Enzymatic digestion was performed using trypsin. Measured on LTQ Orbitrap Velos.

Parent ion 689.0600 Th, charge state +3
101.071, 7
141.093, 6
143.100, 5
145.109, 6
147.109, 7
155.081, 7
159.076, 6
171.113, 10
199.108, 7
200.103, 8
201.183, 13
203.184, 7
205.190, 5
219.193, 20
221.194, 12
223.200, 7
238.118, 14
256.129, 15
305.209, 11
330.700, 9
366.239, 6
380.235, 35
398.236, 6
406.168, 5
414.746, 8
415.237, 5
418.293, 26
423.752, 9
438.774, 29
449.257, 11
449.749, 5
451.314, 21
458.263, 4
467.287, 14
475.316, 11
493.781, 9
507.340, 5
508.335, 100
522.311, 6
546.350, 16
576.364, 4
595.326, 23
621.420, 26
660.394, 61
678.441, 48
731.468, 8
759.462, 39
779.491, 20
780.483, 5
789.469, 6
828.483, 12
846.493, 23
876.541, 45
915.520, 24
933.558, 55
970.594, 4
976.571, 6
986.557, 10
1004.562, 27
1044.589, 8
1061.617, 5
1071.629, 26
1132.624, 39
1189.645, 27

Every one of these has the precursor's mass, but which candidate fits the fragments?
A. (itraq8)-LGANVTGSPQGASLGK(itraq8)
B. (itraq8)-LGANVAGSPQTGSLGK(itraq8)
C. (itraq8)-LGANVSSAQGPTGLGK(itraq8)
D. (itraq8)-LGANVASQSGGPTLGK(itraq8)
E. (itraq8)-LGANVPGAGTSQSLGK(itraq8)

(itraq8)-LGANVSSAQGPTGLGK(itraq8), choice C. The b and y ions that match come to 11 for A, 9 for B, 19 for C, 14 for D and 8 for E.

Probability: 90%
Peaks accounted for: 451.314 y1, 508.335 y2, 621.420 y3, 678.441 y4, 779.491 y5, 876.541 y6, 438.774 y6++, 933.558 y7, 467.287 y7++, 1061.617 y8, 418.293 b1, 475.316 b2, 546.350 b3, 660.394 b4, 759.462 b5, 846.493 b6, 1004.562 b8, 1132.624 b9, 1189.645 b10, 1044.589 y8-NH3, 522.311 y8-H2O++, 828.483 b6-H2O, 915.520 b7-H2O, 986.557 b8-H2O, 731.468 a5, 976.571 a8, 155.081 int(GP), 159.076 int(SA), 171.113 int(GL), 199.108 int(PT), 200.103 int(AQ), 238.118 int(GPT-H2O), 256.129 int(GPT), 101.071 Q immonium, 305.209 cleaved tag